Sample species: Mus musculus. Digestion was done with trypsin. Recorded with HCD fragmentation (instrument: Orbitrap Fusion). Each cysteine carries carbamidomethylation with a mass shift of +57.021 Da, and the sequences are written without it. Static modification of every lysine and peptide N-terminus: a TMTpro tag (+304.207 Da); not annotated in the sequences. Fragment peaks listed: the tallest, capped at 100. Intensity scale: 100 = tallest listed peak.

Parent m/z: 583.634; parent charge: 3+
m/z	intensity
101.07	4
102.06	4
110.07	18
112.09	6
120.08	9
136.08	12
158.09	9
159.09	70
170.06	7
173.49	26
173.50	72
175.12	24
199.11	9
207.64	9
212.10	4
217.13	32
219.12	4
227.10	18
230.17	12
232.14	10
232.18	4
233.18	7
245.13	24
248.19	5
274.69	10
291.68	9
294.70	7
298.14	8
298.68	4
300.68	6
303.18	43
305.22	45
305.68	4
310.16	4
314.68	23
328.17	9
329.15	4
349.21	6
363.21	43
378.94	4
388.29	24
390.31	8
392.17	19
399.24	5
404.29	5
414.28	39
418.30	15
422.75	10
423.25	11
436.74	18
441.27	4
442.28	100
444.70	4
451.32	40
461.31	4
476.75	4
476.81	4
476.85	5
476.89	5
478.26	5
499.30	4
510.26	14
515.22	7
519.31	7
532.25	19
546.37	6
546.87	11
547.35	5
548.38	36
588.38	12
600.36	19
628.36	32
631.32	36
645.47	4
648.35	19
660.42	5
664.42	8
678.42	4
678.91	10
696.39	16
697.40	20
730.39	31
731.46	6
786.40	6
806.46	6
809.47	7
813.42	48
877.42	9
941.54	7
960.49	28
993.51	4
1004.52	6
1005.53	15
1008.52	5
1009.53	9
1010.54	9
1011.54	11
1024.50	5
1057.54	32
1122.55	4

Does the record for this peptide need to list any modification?
Yes, this peptide carries oxidation on M5.

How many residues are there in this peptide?
Residue count: 12.

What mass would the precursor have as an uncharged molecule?
Using (m/z − 1.00728) × 3, the mass is 1747.880 Da.

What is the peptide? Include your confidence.
HWPFM[Oxidation]VVNDAGR
P(correct): 99%
Close rivals: -

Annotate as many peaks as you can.
  442.28 b1
  159.09 immonium W
  813.42 y8-CH4SO
  305.22 whole tag
  303.18 y3
  363.21 b3^2
  414.28 a1
  631.32 y6
  628.36 b2
  1057.54 y10-CH4SO
  730.39 y7
  960.49 y9-CH4SO
  175.12 y1
  314.68 b2^2
  532.25 y5
  600.36 a2
  392.17 int(PFM[Oxidation])
  110.07 immonium H
  436.74 b4^2
  510.26 b5^2
  232.14 y2
  877.42 y8
  120.08 immonium F
  158.09 y1-NH3
  515.22 y5-NH3
  112.09 immonium R-NH3
  1024.50 y9
  305.68 b2-H2O^2
  329.15 int(VND)

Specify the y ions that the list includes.
y1, y2, y3, y5, y6, y7, y8 and y9.

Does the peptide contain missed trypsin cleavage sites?
Zero.

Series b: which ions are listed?
b1, b2, b3, b4 and b5.

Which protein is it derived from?
Heat shock cognate 71 kDa protein (Hspa8, P63017), residues 89 to 100.